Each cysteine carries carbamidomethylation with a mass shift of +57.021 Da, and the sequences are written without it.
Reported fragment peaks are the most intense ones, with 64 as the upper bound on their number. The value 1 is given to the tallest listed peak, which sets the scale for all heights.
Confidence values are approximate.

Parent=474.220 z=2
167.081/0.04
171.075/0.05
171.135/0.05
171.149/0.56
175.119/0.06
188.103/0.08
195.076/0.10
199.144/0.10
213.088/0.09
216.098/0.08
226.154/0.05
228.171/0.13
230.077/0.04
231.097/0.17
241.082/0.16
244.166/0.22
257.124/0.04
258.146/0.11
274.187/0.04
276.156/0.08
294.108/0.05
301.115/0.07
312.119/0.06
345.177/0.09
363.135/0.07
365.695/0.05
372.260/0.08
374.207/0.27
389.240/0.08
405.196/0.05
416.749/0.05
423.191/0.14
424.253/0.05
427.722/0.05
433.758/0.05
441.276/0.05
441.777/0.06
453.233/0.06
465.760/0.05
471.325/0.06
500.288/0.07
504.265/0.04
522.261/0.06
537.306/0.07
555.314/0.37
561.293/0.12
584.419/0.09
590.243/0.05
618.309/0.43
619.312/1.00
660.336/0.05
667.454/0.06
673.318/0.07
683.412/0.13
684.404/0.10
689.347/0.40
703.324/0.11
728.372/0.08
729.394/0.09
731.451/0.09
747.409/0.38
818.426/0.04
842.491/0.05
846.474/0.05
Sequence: EEAGGDIEK (high)
Molecular formula: C38H62N10O18
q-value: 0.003
Protein match: Elongation factor Ts (tsf, O66930)
Protein's organism: Aquifex aeolicus
Measured neutral mass: 946.425 Da
Order not fixed by the main ion series: E8-K9
Marked peaks:
230.077  int(GGD)
231.097  a2
241.082  b2-H2O
258.146  y2-H2O
276.156  y2
301.115  int(AGGD)
312.119  b3-H2O
345.177  y7 2+
389.240  y3
504.265  y4
561.293  y5
618.309  y6
689.347  y7

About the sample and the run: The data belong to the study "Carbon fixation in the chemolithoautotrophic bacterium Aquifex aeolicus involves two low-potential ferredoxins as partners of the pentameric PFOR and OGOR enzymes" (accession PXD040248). Species sampled: Aquifex aeolicus. Conditions of this sample: strain: VF5; material: cells; medium: SME mineral medium with thiosulfate under H2/CO2; time: late exponential phase; extract: total protein extract (5% SDS), S-Trap digestion. The digest was prepared with trypsin. How were the spectra acquired? On Q Exactive, using HCD.